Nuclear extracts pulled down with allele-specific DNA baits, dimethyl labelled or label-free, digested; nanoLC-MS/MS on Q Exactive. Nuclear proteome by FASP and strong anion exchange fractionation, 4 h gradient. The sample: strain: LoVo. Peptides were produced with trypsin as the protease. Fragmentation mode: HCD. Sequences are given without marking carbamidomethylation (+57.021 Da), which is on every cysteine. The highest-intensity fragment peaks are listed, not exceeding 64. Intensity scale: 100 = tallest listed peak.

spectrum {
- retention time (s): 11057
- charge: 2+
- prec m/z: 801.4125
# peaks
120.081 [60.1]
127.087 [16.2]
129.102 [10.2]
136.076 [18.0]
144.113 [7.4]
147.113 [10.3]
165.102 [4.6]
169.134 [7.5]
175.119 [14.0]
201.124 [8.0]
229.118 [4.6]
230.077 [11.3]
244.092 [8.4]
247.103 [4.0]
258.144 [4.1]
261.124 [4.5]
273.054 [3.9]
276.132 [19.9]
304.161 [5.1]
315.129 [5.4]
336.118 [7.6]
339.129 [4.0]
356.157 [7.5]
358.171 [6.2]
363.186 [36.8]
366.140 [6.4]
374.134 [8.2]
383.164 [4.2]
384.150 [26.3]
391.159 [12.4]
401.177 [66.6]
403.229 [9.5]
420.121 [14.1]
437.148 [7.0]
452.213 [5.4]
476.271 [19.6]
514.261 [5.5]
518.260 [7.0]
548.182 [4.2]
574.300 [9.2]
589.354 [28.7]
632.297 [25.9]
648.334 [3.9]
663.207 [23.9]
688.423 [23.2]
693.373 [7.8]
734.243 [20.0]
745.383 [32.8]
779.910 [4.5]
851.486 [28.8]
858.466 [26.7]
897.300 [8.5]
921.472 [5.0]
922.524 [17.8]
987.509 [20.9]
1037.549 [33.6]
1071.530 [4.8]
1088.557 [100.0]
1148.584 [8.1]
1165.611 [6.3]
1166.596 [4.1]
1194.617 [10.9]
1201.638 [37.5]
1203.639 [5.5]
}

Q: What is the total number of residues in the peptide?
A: Peptide length = 13 residues.

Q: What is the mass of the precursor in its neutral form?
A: 1600.810 Da, the result of (m/z minus 1.00728) times 2.

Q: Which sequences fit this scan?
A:
1) (carb)-DNKITELLNDVER (95%)

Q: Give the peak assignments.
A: y1 175.119 | y2 304.161 | b3-H2O 383.164 | b3-NH3 384.150 | b3 401.177 | y3 403.229 | b4 514.261 | y4 518.260 | y5 632.297 | y6 745.383 | y7 858.466 | y8 987.509 | y9-NH3 1071.530 | y9 1088.557 | y10 1201.638